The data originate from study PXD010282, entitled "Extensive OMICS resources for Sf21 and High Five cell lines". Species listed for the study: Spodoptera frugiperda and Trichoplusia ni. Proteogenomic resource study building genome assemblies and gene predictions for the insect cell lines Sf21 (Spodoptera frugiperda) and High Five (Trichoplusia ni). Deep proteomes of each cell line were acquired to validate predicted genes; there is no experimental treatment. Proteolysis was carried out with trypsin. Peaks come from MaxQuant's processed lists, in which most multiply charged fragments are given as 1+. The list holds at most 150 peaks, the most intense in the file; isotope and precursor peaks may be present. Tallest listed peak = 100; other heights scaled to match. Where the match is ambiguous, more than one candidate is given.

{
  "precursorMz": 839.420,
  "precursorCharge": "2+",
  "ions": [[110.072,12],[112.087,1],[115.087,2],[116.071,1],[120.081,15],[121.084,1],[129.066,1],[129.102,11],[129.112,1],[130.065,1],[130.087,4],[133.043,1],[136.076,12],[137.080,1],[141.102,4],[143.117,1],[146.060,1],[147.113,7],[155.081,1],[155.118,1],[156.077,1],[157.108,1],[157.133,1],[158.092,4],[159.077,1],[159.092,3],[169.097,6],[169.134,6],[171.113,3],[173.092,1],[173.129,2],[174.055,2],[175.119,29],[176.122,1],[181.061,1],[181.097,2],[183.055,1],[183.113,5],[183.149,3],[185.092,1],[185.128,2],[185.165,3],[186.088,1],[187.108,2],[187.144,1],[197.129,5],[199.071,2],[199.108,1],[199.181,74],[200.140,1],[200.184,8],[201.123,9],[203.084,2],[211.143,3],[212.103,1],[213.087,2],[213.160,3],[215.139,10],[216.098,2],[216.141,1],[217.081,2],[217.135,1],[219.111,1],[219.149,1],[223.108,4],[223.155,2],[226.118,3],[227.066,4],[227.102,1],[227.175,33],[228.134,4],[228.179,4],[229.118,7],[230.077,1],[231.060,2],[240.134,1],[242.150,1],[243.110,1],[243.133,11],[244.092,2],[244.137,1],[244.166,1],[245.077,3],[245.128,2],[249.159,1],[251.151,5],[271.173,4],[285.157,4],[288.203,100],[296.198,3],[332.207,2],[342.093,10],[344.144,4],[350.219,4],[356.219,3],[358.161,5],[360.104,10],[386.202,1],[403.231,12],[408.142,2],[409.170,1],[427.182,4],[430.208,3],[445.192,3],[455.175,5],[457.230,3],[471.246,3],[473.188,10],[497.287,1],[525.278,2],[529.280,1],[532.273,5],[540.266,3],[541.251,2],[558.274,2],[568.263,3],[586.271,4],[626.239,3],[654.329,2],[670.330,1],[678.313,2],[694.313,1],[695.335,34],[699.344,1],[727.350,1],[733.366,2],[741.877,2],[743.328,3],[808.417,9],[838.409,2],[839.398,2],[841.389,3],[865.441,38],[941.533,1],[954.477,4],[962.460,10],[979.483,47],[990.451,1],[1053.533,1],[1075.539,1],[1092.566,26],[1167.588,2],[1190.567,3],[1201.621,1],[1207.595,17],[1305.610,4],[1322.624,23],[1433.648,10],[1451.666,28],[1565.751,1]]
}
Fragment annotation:
imm R-NH3	112.087
imm R	129.112
imm Y	136.076
imm Y 13C	137.080
internal GI-CO	143.117
y1-H2O	157.108
y1-NH3	158.092
internal GI	171.113
y1	175.119
y1 13C	176.122
a2	199.181
internal LN-CO	200.140
a2 13C	200.184
internal DL-CO	201.123
internal LE-CO	215.139
internal LE-CO 13C	216.141
internal ED-CO	217.081
internal ED-H2O	227.066
b2	227.175
internal LN	228.134
b2 13C	228.179
internal DL	229.118
internal DD	231.060
internal LE	243.133
internal LE 13C	244.137
internal ED	245.077
y2-NH3	271.173
internal LNG	285.157
y2	288.203
internal EDD-H2O	342.093
internal DDL	344.144
b3	356.219
internal LED	358.161
internal EDD	360.104
y3-NH3	386.202
y3	403.231
internal YED	408.142
b4	471.246
internal LEDD	473.188
y4	532.273
a5	558.274
b5-H2O	568.263
b5	586.271
y5-NH3	678.313
y5	695.335
y6	808.417
y7	865.441
y8-NH3	962.460
y8	979.483
y9-NH3	1075.539
y9	1092.566
y10-NH3	1190.567
y10	1207.595
y11	1322.624
y12-H2O	1433.648
y12	1451.666
Interpretation: LLEDDLNGIYEDIR
Probability correct: 99%
Modified residues: none
Molecular formula: C73H116N18O27
Explained intensity: 74%
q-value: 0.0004
Precursor neutral mass: 1676.825 Da
Residues the ladder does not order: none